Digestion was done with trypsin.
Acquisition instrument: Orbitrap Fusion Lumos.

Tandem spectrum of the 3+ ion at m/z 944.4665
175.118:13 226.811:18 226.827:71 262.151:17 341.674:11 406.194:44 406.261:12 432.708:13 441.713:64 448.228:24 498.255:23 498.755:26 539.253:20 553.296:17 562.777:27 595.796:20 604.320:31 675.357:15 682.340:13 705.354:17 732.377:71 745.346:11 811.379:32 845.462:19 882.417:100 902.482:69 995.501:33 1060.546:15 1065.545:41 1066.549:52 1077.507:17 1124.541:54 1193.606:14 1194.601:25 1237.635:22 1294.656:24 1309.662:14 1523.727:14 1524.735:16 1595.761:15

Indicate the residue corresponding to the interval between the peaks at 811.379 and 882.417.
That is a gap of 71.038, so it matches alanine (A) (residue mass 71.037).

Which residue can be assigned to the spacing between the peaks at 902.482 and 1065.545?
Difference 163.063, in line with tyrosine (Y) (residue mass 163.063).

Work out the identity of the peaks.
175.118 y1+ +R
262.151 y2+ +S
448.228 y3+ +W
604.320 y5+ +GV
675.357 y6+ +A
732.377 y7+ +G
845.462 y8+ +L
902.482 y9+ +G
1065.545 y10+ +Y
1193.606 y11+ +Q
1294.656 y12+ +T
1523.727 y14+ +ND
406.261 b1+ +(+304.21)-T
553.296 b2+ +M(+15.99)
682.340 b3+ +E
811.379 b4+ +E
882.417 b5+ +A
995.501 b6+ +L
1124.541 b7+ +E
1237.635 b8+ +L
1060.546 b7-CH4SO+
1066.549 y10+ isotope
1524.735 y14+ isotope

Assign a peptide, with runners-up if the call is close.
(+304.21)-TM(+15.99)EEALELANDTQYGLGAGVWSR
Match confidence: high